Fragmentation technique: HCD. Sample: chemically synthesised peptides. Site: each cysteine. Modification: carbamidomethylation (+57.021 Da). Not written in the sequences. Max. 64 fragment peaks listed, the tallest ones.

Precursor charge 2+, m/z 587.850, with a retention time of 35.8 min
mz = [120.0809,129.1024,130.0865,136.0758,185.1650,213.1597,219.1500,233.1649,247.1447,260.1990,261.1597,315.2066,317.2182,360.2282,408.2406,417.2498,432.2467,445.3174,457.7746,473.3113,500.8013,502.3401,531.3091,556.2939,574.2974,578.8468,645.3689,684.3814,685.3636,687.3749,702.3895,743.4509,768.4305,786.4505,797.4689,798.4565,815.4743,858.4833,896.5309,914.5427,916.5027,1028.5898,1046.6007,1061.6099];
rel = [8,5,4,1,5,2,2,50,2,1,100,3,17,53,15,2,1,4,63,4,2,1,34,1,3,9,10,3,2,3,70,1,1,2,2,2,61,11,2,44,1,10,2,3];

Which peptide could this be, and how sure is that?
LFVIGGRDGLK
Confidence: confident, 99%

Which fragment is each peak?
- b2, 261.1597
- y7, 702.3895
- y9^2, 457.7746
- y8, 815.4743
- b3, 360.2282
- a2, 233.1649
- y9, 914.5427
- y10^2, 531.3091
- y3, 317.2182
- y8^2, 408.2406
- b8, 858.4833
- y6, 645.3689
- b10, 1028.5898
- precursor-H2O^2, 578.8468
- imm(F), 120.0809
- y1-H2O, 129.1024
- VI-CO internal, 185.1650
- a4, 445.3174
- b4, 473.3113
- y1-NH3, 130.0865
- y10, 1061.6099
- y7-H2O, 684.3814
- FV internal, 247.1447
- y8-H2O, 797.4689
- y7-NH3, 685.3636
- FVIG internal, 417.2498
- FV-CO internal, 219.1500
- y9-H2O, 896.5309
- VI internal, 213.1597
- y4, 432.2467
- b7, 743.4509
- y2, 260.1990

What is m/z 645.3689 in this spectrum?
m/z 645.3689 corresponds to y6, i.e. the last 6 residues (GRDGLK), charge 1+.